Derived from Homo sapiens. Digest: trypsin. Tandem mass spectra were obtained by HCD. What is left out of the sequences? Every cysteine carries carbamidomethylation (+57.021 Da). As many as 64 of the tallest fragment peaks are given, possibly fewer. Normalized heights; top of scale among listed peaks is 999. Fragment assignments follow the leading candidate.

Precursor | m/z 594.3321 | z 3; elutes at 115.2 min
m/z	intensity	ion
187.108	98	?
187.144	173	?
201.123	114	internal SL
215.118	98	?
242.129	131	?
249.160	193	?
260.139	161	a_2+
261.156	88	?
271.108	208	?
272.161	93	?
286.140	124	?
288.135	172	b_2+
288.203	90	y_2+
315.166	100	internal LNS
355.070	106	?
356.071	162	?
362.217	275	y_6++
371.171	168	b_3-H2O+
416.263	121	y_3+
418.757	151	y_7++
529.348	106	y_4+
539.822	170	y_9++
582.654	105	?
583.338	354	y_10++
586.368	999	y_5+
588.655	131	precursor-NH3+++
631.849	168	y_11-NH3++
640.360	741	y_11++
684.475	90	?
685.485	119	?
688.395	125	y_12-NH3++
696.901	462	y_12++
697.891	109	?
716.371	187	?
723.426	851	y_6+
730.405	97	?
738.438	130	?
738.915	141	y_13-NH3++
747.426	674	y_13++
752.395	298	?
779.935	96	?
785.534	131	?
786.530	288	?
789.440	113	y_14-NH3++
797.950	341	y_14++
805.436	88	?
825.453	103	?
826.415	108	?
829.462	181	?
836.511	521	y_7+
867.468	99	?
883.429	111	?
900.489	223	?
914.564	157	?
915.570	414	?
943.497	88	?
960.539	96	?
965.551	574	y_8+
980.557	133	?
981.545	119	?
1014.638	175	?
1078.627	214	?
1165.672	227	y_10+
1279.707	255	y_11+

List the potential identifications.
WTTLNSLQ(deam)LHGLQLR
Estimated confidence: high
Next best: nothing close

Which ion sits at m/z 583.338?
The peak at m/z 583.338 is assigned to y_10++, which represents the last 10 residues (SLQLHGLQLR), charge 2+.

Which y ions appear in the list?
y2, y3, y4, y5, y6, y7, y8, y9, y10, y11, y12, y13 and y14.